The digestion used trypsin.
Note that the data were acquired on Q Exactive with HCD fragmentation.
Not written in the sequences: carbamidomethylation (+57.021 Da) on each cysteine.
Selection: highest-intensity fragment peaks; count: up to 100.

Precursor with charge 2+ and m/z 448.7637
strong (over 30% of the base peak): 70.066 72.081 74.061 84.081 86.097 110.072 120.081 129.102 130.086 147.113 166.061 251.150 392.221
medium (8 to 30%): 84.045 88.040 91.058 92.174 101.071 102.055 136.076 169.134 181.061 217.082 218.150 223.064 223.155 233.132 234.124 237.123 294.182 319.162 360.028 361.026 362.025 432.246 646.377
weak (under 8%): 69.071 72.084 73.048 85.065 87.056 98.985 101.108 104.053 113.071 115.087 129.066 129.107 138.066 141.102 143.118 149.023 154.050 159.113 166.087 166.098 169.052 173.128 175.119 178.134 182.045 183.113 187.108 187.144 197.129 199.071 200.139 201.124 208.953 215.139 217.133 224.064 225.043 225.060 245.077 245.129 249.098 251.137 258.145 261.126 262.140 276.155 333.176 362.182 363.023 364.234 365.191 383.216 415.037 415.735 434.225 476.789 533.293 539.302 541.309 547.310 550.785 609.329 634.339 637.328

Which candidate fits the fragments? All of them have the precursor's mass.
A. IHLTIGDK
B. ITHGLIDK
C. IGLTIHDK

Best fit: A
How many b and y ions match? 9 for A, 4 for B and 3 for C.

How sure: 99%
Peak labels: 74.061 immonium T; 84.081 immonium K-NH3; 86.097 immonium L/I; 88.040 immonium D; 101.108 immonium K; 110.072 immonium H; 129.102 y1-H2O; 130.086 y1-NH3; 147.113 y1; 223.155 a2; 251.150 b2; 258.145 y5-H2O(2+); 262.140 y2; 319.162 y3; 364.234 b3; 383.216 y7-H2O(2+); 392.221 y7(2+); 432.246 y4; 533.293 y5; 646.377 y6